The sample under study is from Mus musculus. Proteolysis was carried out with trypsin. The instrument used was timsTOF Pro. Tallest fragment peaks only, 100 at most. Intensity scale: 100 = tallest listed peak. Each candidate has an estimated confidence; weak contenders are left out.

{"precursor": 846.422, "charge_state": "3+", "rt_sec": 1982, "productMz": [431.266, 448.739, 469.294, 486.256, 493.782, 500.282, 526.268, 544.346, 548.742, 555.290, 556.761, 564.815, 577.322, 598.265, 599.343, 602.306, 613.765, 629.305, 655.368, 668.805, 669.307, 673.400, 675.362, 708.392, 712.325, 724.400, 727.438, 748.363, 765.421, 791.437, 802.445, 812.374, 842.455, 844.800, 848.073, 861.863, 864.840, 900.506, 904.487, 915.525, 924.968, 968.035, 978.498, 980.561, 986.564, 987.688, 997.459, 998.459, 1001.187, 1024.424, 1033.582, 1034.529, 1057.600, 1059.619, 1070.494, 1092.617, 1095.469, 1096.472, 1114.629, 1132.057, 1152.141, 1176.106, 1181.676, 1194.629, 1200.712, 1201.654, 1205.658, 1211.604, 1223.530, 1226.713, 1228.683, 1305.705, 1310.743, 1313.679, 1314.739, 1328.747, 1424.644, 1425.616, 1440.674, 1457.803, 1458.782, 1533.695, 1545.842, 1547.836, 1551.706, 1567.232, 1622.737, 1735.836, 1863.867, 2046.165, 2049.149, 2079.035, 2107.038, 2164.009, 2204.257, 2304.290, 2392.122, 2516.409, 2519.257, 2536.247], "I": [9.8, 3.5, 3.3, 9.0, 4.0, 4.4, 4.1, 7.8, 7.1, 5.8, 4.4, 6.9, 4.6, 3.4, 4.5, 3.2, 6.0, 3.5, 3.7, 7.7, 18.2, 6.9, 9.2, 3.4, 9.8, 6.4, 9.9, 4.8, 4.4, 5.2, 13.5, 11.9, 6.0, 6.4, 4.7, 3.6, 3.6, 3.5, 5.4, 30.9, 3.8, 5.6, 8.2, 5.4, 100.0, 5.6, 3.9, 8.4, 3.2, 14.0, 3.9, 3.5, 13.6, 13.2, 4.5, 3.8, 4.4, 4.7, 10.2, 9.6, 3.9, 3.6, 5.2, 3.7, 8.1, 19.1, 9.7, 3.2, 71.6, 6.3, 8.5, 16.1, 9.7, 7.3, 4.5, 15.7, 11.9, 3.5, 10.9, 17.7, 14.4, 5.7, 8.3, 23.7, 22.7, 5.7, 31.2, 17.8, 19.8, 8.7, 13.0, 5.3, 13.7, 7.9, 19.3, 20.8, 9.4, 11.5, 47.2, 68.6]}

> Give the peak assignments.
{"y4": 431.266, "y5": 544.346, "y6": 673.400, "y7": 802.445, "y8": 915.525, "y9": 986.564, "y9(2+)": 493.782, "y10": 1114.629, "y11": 1201.654, "y12": 1314.739, "b9": 1024.424, "b10": 1095.469, "b11": 1223.530, "b12(2+)": 668.805, "b13(2+)": 712.325, "b14": 1551.706, "b15": 1622.737, "b16": 1735.836, "b18(2+)": 997.459, "b19": 2107.038, "b20": 2164.009, "b21(2+)": 1132.057, "y6-H2O": 655.368, "b14-H2O": 1533.695, "b10+i": 1096.472}

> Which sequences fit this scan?
VHAHSSEM(+15.99)EAQLSQALEELGVQK [98%]